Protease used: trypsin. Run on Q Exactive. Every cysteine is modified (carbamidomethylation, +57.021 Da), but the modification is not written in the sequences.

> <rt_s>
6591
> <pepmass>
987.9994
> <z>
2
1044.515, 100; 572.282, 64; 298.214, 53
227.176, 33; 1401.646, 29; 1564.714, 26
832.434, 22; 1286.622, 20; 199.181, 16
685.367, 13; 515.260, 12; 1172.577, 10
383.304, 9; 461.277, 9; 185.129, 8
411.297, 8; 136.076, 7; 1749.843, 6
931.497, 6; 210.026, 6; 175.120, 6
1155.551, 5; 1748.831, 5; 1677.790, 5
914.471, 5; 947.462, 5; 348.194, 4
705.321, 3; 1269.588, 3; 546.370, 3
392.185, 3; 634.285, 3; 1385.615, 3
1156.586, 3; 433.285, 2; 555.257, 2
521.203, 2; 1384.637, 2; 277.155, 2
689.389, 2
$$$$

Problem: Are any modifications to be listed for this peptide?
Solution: No modifications to list.

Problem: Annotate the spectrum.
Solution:
| m/z | ion |
|---|---|
| 175.120 | y1 +R |
| 515.260 | y4 +PNE |
| 572.282 | y5 +G |
| 685.367 | y6 +I |
| 832.434 | y7 +F |
| 947.462 | y8 +D |
| 1044.515 | y9 +P |
| 1172.577 | y10 +Q |
| 1286.622 | y11 +N |
| 1401.646 | y12 +D |
| 1564.714 | y13 +Y |
| 1677.790 | y14 +L |
| 1748.831 | y15 +A |
| 227.176 | b2 +LL |
| 298.214 | b3 +A |
| 411.297 | b4 +L |
| 689.389 | b6 +YD |
| 931.497 | b8 +NQ |
| 555.257 | y5-NH3 |
| 1155.551 | y10-NH3 |
| 1269.588 | y11-NH3 |
| 914.471 | b8-NH3 |
| 199.181 | a2 |
| 383.304 | a4 |
| 185.129 | internal LA |
| 277.155 | internal LY |
| 348.194 | internal ALY |
| 392.185 | internal LYD |
| 461.277 | internal LALY |
| 521.203 | internal YDNQ |
| 136.076 | Y immonium |
| 1749.843 | y15 isotope |

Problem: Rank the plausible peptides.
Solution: LLALYDNQPDFIGPNER
Assignment confidence: very strong

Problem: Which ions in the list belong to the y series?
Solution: y1, y4, y5, y6, y7, y8, y9, y10, y11, y12, y13, y14 and y15.

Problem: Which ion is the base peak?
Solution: Assignment for m/z 1044.515: y9, i.e. the last 9 residues (PDFIGPNER), charge 1+.

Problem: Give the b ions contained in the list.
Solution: b2, b3, b4, b6 and b8.